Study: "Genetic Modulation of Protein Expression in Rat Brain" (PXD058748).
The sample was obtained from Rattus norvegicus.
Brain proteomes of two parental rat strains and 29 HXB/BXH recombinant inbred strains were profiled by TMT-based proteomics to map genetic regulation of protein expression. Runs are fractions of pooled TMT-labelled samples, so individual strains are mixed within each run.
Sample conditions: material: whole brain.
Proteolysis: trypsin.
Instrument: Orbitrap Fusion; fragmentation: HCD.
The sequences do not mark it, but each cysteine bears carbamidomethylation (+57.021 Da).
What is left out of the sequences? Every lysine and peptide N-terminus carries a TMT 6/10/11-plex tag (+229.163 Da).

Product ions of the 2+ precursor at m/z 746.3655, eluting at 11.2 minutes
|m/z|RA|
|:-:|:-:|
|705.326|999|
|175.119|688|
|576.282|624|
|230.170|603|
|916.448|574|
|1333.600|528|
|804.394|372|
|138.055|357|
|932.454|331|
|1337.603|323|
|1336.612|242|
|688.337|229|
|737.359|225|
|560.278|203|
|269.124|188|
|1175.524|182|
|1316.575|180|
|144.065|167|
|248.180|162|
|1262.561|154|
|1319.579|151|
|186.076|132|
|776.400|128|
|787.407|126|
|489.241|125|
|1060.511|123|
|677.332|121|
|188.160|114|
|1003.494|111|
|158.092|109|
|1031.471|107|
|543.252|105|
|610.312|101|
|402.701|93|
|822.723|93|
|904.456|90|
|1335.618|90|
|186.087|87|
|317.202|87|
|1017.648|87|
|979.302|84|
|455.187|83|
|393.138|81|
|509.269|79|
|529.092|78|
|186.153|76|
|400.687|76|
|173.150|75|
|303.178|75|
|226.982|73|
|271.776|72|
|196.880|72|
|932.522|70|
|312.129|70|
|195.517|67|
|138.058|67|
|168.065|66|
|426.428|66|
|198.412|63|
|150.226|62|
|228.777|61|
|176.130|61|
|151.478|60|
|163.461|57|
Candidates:
1. SGSDEVQAGQER [secure]
Modified residues: only the fixed ones
Molecular formula: C56[13C]4H99N18[15N]O25
Error: +0.0 ppm
Intensity explained: 57%
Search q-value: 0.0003
Measured neutral mass: 1490.716 Da
Residues whose order the peaks leave open: G2-S3, Q10-E11
Marked peaks:
b5: 705.33
y1: 175.12
b4: 576.28
intact tag: 230.17
y8: 916.45
b6: 804.39
b7: 932.45
y6: 688.34
p-18^2+: 737.36
y5: 560.28
y11: 1175.52
a6: 776.40
y7: 787.41
y4: 489.24
b9: 1060.51
a5: 677.33
b8: 1003.49
y1-17: 158.09
y9: 1031.47
y5-17: 543.25
a7: 904.46
internal GQ: 186.09
b1: 317.20